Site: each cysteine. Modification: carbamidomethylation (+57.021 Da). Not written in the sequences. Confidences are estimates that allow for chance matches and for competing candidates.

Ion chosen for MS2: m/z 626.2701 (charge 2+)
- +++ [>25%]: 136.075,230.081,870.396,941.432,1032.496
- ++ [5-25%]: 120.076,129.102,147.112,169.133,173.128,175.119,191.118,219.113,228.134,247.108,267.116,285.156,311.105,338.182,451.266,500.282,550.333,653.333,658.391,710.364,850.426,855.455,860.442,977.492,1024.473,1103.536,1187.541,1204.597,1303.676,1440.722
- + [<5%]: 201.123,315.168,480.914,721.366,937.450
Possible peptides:
1) YM[Oxidation]ACCVLYR | 99%
PTMs: oxidation on M2
Theoretical neutral mass: 1250.5246 Da
Cleavages seen: 7 of 8
Fragment ions:
* 136.075 = imm. Y
* 175.119 = y1
* 247.108 = b2-CH4SO
* 311.105 = b2
* 338.182 = y2
* 451.266 = y3
* 550.333 = y4
* 710.364 = y5
* 870.396 = y6
* 941.432 = y7
* 1024.473 = y8-CH4SO

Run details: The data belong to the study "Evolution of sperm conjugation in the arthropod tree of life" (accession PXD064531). Experimental condition: organism: Cuerna striata; material: spermatostyles (pooled from several males); extract: SDS-PAGE gel slice, in-gel tryptic digest; fraction: gel slice 2. Protein digestion was performed with trypsin. Source instrument: Orbitrap Fusion Lumos.